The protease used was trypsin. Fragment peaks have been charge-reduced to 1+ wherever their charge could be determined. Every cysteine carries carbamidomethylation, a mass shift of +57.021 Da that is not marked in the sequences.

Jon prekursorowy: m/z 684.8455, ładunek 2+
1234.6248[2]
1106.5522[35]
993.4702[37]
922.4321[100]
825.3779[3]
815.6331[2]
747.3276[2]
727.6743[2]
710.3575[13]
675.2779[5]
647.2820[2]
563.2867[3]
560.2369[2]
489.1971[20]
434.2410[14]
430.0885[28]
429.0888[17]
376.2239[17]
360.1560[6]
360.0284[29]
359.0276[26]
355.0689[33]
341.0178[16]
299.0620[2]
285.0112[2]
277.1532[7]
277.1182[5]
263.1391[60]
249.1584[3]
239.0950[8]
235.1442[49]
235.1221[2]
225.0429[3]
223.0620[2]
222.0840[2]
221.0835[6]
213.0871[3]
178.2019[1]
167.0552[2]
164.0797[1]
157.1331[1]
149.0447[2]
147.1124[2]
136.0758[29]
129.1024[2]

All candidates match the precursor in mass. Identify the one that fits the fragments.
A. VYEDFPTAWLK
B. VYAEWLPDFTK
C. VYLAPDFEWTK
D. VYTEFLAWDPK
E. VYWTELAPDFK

Answer: C
Matched b and y ions per candidate: 3 for A, 3 for B, 10 for C, 3 for D and 3 for E.

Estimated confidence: 0.99
Fragment assignments:
y7	922.4321
b2	263.1391
a2	235.1442
y8	993.4702
y9	1106.5522
Y immonium	136.0758
int(PDFE)	489.1971
b3	376.2239
y3	434.2410
y5	710.3575
int(YL)	277.1532
int(PDF)	360.1560
int(PDFEW)	675.2779
int(FE)	277.1182
y4	563.2867
int(PD)	213.0871
int(YL-CO)	249.1584
y6	825.3779
y1	147.1124
y1-H2O	129.1024